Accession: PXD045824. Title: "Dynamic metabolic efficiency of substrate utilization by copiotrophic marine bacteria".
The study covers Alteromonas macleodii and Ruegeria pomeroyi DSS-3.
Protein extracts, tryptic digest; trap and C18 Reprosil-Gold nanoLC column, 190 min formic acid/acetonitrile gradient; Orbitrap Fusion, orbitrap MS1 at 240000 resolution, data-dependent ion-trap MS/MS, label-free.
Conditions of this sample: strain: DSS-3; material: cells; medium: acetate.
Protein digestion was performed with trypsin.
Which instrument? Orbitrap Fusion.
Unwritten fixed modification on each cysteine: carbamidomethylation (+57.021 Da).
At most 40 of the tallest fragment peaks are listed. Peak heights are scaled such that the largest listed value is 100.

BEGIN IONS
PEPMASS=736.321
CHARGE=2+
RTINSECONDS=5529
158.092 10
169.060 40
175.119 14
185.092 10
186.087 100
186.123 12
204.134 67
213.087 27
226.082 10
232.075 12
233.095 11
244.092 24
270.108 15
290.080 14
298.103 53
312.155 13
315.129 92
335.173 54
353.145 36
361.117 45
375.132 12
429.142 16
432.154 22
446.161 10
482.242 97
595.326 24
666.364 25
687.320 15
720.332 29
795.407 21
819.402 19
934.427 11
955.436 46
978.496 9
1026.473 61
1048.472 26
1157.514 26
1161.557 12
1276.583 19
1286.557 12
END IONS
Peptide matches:
  ANEMACEAIFMGK [99%]
Modifications: only the fixed ones
Explained intensity: 76%
Bond coverage: 10 of 12
Protein match: Uridylate kinase (pyrH, Q5LSV4)
Position in protein: 162-174
Observed mass: 1470.627 Da
Order not fixed by the main ion series: A1-N2, G12-K13
Marked peaks: a2 at 158.092 | b2-NH3 at 169.060 | b2 at 186.087 | y2-H2O at 186.123 | y2 at 204.134 | int(NE-H2O) at 226.082 | int(AC) at 232.075 | int(NE) at 244.092 | int(CE) at 290.080 | b3-NH3 at 298.103 | b3 at 315.129 | y3 at 335.173 | int(ACE) at 361.117 | int(NEM) at 375.132 | b4-NH3 at 429.142 | int(ACEA) at 432.154 | y4 at 482.242 | y5 at 595.326 | y6 at 666.364 | y7 at 795.407 | y8 at 955.436 | y9 at 1026.473 | y10 at 1157.514 | y11 at 1286.557
Another precursor seems to contribute: VPDINDVGLMEDR (2+), giving y1 at 175.119 | b3 at 312.155 | y6 at 720.332 | y7 at 819.402 | y8 at 934.427 | y9 at 1048.472 | y10 at 1161.557 | y11 at 1276.583